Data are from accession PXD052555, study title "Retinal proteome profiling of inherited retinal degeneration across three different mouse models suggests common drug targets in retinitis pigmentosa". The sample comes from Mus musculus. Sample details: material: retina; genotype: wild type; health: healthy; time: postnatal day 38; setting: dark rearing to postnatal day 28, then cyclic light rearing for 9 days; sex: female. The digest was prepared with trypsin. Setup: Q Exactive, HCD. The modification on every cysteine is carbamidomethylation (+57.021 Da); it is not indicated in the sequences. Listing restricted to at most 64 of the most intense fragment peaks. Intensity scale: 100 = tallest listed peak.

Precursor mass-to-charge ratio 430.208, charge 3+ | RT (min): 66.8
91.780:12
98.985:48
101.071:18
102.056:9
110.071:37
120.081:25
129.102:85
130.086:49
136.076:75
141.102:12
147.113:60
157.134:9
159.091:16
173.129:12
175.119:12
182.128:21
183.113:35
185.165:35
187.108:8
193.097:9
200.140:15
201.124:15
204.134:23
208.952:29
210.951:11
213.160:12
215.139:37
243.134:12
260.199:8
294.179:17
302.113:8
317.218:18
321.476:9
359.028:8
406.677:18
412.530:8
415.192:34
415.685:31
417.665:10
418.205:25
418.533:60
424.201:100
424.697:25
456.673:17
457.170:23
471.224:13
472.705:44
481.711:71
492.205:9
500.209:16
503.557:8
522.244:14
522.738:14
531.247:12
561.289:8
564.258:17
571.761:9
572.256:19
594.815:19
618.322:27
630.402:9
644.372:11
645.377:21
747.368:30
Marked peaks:
101.071  a1
129.102  y1-H2O
130.086  y1-NH3
136.076  imm(Y)
147.113  y1
200.140  a2
260.199  y2
321.476  y8^3
415.192  y7-H2O^2
415.685  y7-NH3^2
424.201  y7^2
472.705  y8-H2O^2
481.711  y8^2
522.244  y9-H2O^2
522.738  y9-NH3^2
531.247  y9^2
572.256  y10-NH3^2
Peptide: QVVDSAYEVIK plus a calcium ion in place of two protons (+37.947 Da), site not determined, probability 90%
Protein match: L-lactate dehydrogenase A chain (Ldha, P06151) | Location: 233-243 | Precursor neutral mass: 1287.602 Da